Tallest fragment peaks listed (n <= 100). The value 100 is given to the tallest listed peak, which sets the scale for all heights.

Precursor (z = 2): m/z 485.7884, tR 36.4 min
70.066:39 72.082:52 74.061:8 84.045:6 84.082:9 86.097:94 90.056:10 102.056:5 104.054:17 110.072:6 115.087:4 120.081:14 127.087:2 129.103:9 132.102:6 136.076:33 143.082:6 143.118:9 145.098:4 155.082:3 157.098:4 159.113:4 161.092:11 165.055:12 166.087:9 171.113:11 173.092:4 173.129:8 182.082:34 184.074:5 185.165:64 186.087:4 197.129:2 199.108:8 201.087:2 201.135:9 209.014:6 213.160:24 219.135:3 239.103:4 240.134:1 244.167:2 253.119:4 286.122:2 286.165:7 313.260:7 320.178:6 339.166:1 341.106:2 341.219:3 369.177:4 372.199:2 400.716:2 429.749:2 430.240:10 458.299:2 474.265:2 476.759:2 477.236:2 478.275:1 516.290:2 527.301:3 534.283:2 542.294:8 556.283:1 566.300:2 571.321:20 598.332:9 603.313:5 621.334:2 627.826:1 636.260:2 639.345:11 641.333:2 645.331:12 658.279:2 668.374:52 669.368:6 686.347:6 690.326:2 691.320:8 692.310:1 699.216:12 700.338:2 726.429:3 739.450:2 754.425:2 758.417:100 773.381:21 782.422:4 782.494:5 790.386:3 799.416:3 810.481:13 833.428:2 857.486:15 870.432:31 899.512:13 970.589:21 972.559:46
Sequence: IVIERGAAAA, confident
Modified residues: none
Molecular formula: C42H75N13O13
Theoretical neutral mass: 969.5607 Da
Protein's organism: Homo sapiens
Ions assigned:
ion	m/z
y1+ +A	90.06
y2+ +A	161.09
y6+	516.29
y7+ +E	645.33
y8+ +I	758.42
y9+ +V	857.49
b2+ +IV	213.16
b7+	739.45
b8+ +A	810.48
y2-H2O+	143.08
a2+	185.17
a8+	782.49
imm(V)	72.08
imm(E-H2O)	84.05
imm(L/I)	86.10
imm(E)	102.06

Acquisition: The sample was obtained from Homo sapiens. Undigested sample; no protease applied. Analysis was carried out on Q Exactive HF.